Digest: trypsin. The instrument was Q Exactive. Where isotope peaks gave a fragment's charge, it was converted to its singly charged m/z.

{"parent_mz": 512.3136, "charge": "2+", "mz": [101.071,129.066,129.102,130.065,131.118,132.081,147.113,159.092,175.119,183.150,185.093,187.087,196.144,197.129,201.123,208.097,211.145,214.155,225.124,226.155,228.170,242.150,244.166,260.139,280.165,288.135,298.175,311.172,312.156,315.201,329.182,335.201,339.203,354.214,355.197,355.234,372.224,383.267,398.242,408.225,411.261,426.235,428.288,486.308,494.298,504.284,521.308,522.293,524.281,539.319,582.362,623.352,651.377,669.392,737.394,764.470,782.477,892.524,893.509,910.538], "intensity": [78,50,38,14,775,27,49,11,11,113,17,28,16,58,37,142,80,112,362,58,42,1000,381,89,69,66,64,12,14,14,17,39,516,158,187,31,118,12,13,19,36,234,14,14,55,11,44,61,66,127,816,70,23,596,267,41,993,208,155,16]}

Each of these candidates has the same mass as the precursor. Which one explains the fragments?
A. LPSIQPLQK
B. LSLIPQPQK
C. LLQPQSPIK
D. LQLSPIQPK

Best fit: D

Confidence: confident
Fragment matches: 101.07 -> Imm-Q, 129.10 -> y1-H2O, 147.11 -> y1, 183.15 -> internal PI-CO, 185.09 -> internal SP, 201.12 -> internal LS, 211.15 -> internal PI, 214.16 -> a2, 225.12 -> b2-NH3, 226.16 -> y2-H2O, 242.15 -> b2, 244.17 -> y2, 280.17 -> internal LSP-H2O, 298.18 -> internal LSP, 311.17 -> internal QLS-H2O, 329.18 -> internal QLS, 335.20 -> y6++, 339.20 -> internal PIQ, 354.21 -> y3-H2O, 355.20 -> y3-NH3, 355.23 -> b3, 372.22 -> y3, 411.26 -> internal LSPI, 426.24 -> internal QLSP, 521.31 -> b5-H2O, 522.29 -> b5-NH3, 539.32 -> b5, 582.36 -> y5, 651.38 -> y6-H2O, 669.39 -> y6, 764.47 -> y7-H2O, 782.48 -> y7, 892.52 -> y8-H2O, 893.51 -> y8-NH3, 910.54 -> y8